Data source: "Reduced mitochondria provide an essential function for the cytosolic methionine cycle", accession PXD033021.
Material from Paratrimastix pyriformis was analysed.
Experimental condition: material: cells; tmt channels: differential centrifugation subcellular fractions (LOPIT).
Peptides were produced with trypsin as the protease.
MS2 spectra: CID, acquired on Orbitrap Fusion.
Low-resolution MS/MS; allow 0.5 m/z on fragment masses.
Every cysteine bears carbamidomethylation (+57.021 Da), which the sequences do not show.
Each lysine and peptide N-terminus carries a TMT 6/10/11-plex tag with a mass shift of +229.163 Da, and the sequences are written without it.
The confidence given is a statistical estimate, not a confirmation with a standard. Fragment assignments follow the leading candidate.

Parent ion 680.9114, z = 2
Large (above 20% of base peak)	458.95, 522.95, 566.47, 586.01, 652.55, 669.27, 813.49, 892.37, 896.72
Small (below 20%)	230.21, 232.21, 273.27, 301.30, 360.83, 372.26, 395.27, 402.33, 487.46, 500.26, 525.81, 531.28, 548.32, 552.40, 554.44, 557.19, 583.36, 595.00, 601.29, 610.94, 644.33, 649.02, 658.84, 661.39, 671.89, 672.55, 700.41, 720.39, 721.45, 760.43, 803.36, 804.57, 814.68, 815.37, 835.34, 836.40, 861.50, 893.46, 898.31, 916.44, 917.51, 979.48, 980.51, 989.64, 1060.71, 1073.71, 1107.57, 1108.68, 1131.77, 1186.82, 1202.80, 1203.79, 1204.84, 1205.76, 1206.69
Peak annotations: 548.32 y4, 661.39 y5, 760.43 y6, 861.50 y7, 989.64 y8, 1060.71 y9, 301.30 b1, 372.26 b2, 500.26 b3, 601.29 b4, 700.41 b5, 813.49 b6, 1073.71 b8, 1186.82 b9, 644.33 y5-NH3, 583.36 b4-H2O, 892.37 b7-H2O, 273.27 a1, 531.28 y4-NH3 or y9 2+, 671.89 precursor-H2O 2+, 814.68 b6 13C, 893.46 b7-H2O 13C
Assignment: AAQTVLPYLR
Certainty: secure
Modifications: only the fixed ones
Formula: C60[13C]4H106N15[15N]O16
Bond coverage: 8 of 9
Protein: AP-2 complex subunit alpha-1 (PAPYR_3269, A0ABQ8USV9)
Protein positions: 467-476
Termini: one end was not made by the enzyme
Order not fixed by the main ion series: P7-Y8